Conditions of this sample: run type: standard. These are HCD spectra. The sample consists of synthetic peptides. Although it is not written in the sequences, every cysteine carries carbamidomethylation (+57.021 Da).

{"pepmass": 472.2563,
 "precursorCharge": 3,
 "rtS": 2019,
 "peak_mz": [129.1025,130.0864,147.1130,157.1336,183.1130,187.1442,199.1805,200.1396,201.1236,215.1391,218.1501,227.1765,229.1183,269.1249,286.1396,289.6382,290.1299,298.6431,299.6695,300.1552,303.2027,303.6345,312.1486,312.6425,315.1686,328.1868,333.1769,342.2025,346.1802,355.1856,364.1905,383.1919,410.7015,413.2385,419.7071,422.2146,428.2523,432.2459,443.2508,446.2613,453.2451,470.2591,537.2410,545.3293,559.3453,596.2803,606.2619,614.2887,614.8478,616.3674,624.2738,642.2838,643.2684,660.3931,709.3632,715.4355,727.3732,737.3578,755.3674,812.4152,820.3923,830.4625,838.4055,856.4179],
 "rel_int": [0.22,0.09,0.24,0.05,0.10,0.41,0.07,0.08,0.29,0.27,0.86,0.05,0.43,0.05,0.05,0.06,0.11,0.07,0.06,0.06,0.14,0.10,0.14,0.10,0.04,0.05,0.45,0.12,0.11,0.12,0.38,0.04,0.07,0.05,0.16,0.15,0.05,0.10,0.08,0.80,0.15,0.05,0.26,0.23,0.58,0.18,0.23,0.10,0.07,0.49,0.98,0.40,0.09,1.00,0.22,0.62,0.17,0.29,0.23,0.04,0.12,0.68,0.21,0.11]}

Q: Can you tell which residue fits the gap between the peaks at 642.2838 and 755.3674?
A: Between the peaks lies a gap of 113.0836, matching leucine or isoleucine (L/I), for which the residue mass is 113.0841.

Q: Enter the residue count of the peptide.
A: Residues: 13.

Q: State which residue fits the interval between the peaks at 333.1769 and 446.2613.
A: The peaks are 113.0844 apart, matching leucine or isoleucine (L/I) with residue mass 113.0841.

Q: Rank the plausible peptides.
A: EGPRDSITLLDAK
Confidence: confident, 99%
Alternatives: none in contention

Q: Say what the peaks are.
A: 660.3931 is y6; 624.2738 is b6-H2O; 218.1501 is y2; 446.2613 is y4; 559.3453 is y5; 333.1769 is y3; 229.1183 is int. LD; 187.1442 is int. IT-CO; 642.2838 is b6; 737.3578 is b7-H2O; 201.1236 is y2-NH3; 215.1391 is int. IT; 537.2410 is b5-H2O; 147.1130 is y1; 755.3674 is b7; 129.1025 is y1-H2O; 838.4055 is b8-H2O; 727.3732 is a7; 419.7071 is b8-H2O++; 422.2146 is b4-H2O; 342.2025 is int. LLD; 856.4179 is b8; 312.6425 is b6-H2O++; 614.2887 is a6; 130.0864 is y1-NH3; 443.2508 is int. TLLD; 200.1396 is y2-H2O; 614.8478 is y11++; 199.1805 is int. LL-CO; 300.1552 is int. LDA; 227.1765 is int. LL; 269.1249 is b5-H2O++; 413.2385 is int. LLDA; 428.2523 is y4-H2O; 315.1686 is y3-H2O

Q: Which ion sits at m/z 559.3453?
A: m/z 559.3453 is y5: the last 5 residues (LLDAK), charge 1+.

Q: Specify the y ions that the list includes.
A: y1, y2, y3, y4, y5, y6 and y11.

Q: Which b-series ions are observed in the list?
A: b6, b7 and b8.

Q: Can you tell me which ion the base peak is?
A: Ion: y6. m/z: 660.3931. Corresponds to the last 6 residues (TLLDAK), charge 1+.